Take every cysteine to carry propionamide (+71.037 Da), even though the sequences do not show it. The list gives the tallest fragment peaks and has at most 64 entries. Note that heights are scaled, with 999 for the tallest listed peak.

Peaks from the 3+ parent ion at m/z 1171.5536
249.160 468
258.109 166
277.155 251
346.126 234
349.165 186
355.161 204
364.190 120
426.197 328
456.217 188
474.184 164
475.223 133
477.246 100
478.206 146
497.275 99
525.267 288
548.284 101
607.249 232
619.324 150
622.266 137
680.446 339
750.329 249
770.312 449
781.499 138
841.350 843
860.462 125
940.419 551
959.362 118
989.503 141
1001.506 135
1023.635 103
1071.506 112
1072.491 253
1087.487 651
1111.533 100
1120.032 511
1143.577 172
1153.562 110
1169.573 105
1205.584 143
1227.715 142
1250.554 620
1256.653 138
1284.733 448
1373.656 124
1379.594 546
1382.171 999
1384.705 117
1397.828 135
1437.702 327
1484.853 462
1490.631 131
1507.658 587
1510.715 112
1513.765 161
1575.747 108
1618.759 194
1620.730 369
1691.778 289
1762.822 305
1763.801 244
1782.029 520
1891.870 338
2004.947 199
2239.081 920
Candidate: LYSEEQPQEAVPHLEAALQEYFVAYEECR [99%]
PTMs: only the fixed ones; Molecular formula: C157H230N38O52S; Calculated mass: 3511.6242 Da; Error: +4.2 ppm; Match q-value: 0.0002; Taxon: Homo sapiens
Ions assigned: 349.17 (y2), 478.21 (y3), 607.25 (y4), 770.31 (y5), 841.35 (y6), 940.42 (y7), 1087.49 (y8), 1250.55 (y9), 1379.59 (y10), 1507.66 (y11), 1620.73 (y12), 1691.78 (y13), 1762.82 (y14), 1891.87 (y15), 2004.95 (y16), 1071.51 (y17^2), 2239.08 (y18), 1120.03 (y18^2), 1169.57 (y19^2), 1382.17 (y23^2), 1510.72 (y25^2), 1618.76 (y27^2), 277.16 (b2), 364.19 (b3), 622.27 (b5), 750.33 (b6), 1490.63 (y11-NH3), 1111.53 (y18-NH3^2), 1373.66 (y23-NH3^2), 1437.70 (y24-NH3^2), 475.22 (b4-H2O), 249.16 (a2), 258.11 (int. EQ), 346.13 (int. SEE), 355.16 (int. EQP), 426.20 (int. PQEA), 474.18 (int. SEEQ), 477.25 (int. PHLE), 525.27 (int. PQEAV), 548.28 (int. PHLEA), 619.32 (int. PHLEAA)

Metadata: Sample source (organism): Homo sapiens. Conditions of this sample: material: anti-Flag immunoprecipitate from whole-cell lysate; extract: Flag affinity pull-down, SDS-PAGE gel bands. enzyme=trypsin. These are HCD spectra acquired on Q Exactive HF.